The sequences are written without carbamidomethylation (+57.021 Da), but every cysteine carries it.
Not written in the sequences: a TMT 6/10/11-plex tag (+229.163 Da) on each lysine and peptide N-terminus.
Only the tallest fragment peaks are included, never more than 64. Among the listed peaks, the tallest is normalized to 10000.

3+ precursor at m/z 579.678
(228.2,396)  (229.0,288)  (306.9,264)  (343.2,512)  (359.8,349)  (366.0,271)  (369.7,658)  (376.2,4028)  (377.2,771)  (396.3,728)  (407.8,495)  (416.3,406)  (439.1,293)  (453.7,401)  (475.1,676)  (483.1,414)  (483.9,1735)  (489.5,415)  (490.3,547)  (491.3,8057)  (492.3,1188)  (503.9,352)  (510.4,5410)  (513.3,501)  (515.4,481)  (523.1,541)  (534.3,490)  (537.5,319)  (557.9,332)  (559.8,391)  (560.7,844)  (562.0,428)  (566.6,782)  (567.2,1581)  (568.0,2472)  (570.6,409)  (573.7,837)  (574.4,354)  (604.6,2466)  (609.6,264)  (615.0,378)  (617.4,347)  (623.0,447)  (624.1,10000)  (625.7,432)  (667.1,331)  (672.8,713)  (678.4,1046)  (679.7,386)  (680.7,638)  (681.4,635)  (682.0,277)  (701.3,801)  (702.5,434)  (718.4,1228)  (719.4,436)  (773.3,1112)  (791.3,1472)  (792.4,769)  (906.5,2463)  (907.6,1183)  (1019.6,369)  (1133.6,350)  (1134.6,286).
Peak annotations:
- y1, 376.2
- y2, 491.3
- y4, 718.4
- b1, 343.2
- b3, 515.4
- b4, 678.4
- b5++, 396.3
- b6, 906.5
- b6++, 453.7
- b7, 1019.6
- b7++, 510.4
- b8, 1133.6
- b8++, 567.2
- b9++, 624.1
- b10++, 681.4
- parent-H2O+++, 573.7
- y1 iso1, 377.2
- y2 iso1, 492.3
- y4 iso1, 719.4
- b6 iso1, 907.6
- b8 iso1, 1134.6
Top candidate: LTAYLDLNLDK [high, 99%]
Modifications: only the fixed ones
Chemical formula: C74[13C]8H135N15[15N]2O23
Theoretical neutral mass: 1736.0126 Da
Share of listed intensity explained: 61%
Cleavages seen: 9 of 10
Protein's organism: Homo sapiens
Measured neutral mass: 1736.012 Da

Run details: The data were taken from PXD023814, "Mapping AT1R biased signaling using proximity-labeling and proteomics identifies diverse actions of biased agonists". The sample was prepared from Homo sapiens. The sample: material: cells (streptavidin-enriched proximity-labeled proteins); genotype: doxycycline-inducible AT1R-APEX overexpression; extract: biotin-streptavidin enrichment; method: TMT multiplexed labeling, Orbitrap. Peptides were generated by digestion with trypsin. For these spectra the fragmentation method was CID. Low-resolution MS/MS; allow 0.5 m/z on fragment masses.